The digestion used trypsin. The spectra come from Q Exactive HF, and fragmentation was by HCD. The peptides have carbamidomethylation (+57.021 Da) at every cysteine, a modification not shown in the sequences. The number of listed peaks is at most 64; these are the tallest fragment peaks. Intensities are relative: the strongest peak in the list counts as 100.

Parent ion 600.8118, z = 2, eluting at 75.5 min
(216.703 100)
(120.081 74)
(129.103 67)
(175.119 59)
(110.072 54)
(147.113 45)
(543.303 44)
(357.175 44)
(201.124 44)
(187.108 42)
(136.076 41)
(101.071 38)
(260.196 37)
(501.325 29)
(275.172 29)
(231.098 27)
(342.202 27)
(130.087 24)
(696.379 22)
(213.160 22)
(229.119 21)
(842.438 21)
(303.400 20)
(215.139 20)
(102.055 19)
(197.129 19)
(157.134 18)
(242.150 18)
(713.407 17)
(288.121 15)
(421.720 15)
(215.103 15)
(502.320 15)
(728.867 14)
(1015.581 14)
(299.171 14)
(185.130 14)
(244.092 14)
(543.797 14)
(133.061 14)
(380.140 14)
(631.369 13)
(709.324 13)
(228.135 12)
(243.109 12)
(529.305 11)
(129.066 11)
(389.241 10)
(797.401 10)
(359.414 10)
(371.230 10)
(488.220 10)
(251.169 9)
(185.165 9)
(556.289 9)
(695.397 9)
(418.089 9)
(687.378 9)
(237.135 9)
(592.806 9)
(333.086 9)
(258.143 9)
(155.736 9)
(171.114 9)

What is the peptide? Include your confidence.
DIQMPDGIRR 98%

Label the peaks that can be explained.
- 101.071: imm(Q)
- 175.119: y1
- 201.124: a2
- 229.119: b2
- 357.175: b3
- 488.220: b4
- 501.325: y4
- 543.303: y9 2+
- 695.397: y6-H2O
- 696.379: y6-NH3
- 713.407: y6

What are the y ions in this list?
y1, y4, y6 and y9.

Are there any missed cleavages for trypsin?
1 missed, following R9.

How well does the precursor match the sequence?
m/z (calc) = 600.8113; error = +0.8 ppm.